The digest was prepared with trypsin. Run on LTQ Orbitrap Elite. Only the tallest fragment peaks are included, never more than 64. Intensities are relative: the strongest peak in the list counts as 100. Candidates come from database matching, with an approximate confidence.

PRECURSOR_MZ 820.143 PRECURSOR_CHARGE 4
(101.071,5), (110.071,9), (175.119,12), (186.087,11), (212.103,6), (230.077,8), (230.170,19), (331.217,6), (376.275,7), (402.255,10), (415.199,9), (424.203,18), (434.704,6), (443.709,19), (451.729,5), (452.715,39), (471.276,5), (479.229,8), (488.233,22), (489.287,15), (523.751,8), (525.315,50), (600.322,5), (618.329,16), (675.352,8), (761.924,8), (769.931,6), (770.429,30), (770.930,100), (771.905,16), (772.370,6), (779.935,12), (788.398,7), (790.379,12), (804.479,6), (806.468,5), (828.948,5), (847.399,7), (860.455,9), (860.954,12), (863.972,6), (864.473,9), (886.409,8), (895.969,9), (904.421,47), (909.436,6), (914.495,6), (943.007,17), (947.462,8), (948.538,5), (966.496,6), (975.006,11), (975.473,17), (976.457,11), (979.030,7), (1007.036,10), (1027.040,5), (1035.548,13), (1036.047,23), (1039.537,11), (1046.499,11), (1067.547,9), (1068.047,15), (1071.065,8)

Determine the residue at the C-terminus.
R, arginine.

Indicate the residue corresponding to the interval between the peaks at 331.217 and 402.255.
Between the peaks lies a gap of 71.038, matching alanine (A), for which the residue mass is 71.037.

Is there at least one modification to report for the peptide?
Yes. The peptide carries the following: a TMT 6/10/11-plex tag on the N-terminus, oxidation on M21 and phosphorylation on S29.

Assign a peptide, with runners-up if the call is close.
[TMT6plex]-TASEGDGGAAGGAGTAGGRPM[Oxidation]SVAGSPLS[Phospho]PGPVR
Confidence: 0.95

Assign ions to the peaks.
- y5, 525.315
- b8, 904.421
- internal RPM[Oxidation]S, 488.233
- tag ion, 230.170
- b4, 618.329
- y24-H3PO4(2+) M+1, 1068.047
- b3, 489.287
- b6, 790.379
- y1, 175.119
- y18-H3PO4(2+) M+1, 860.954
- internal GGA, 186.087
- b10, 1046.499
- y21-H3PO4(2+), 975.006
- b2, 402.255
- y18-H3PO4(2+), 860.455
- y24-H3PO4(2+), 1067.547
- y19-H3PO4(2+), 895.969
- y10(2+), 523.751
- b5, 675.352
- b8-H2O, 886.409
- internal GDG, 230.077
- b7, 847.399
- y18(2+), 909.436
- y8-H3PO4, 804.479
- b1, 331.217
- b6-H2O, 772.370
- b4-H2O, 600.322
- y8(2+), 451.729
- b3-H2O, 471.276

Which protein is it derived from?
Insulin receptor substrate 2 (Irs2, F1MAL5), residues 361 to 394.

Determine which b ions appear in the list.
b1, b2, b3, b4, b5, b6, b7, b8 and b10.

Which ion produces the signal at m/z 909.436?
The ion at m/z 909.436 is y18(2+), corresponding to the last 18 residues (GGRPMSVAGSPLSPGPVR), charge 2+.

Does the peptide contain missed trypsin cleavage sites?
It has none.